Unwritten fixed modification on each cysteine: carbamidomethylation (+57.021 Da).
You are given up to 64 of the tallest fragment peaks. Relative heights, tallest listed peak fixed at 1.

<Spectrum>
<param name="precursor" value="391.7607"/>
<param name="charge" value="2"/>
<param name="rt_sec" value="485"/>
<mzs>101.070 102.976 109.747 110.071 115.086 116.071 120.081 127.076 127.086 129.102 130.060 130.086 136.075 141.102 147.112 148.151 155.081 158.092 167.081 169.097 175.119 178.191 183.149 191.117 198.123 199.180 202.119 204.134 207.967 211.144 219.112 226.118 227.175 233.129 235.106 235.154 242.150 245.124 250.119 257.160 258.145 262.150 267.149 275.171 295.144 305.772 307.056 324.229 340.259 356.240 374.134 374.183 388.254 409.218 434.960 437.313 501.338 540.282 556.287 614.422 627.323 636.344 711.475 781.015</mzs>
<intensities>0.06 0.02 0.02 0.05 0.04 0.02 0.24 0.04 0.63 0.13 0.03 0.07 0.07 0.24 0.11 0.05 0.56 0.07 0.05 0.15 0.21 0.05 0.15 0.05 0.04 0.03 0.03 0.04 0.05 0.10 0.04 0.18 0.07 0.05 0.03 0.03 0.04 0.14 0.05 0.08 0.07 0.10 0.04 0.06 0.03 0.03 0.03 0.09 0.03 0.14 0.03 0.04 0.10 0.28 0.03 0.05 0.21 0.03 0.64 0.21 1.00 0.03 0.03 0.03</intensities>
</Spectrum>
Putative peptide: APLLLQK, probability 0.99
Modifications: none
Error: +0.9 ppm
Matched intensity: 22%
Order taken from the database: none
Peak assignments:
101.07: imm(Q)
129.10: y1-H2O+
130.09: y1-NH3+
141.10: a2+
147.11: y1+
169.10: b2+
257.16: y2-H2O+
258.15: y2-NH3+
275.17: y2+
356.24: y6++
388.25: y3+
501.34: y4+
614.42: y5+
711.48: y6+

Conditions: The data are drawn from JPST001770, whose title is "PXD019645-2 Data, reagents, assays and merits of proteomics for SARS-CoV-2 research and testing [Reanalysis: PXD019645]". The study provides deep-scale proteomes of cell lines used in SARS-CoV-2 research (Calu-3, Caco-2, ACE2-transfected A549 and Vero E6) and follows proteome changes in Vero E6 cells on viral infection. It also builds spectral libraries for DIA and PRM assays of SARS-CoV-2 proteins. Digested with trypsin. Acquisition was done on Orbitrap Fusion Lumos.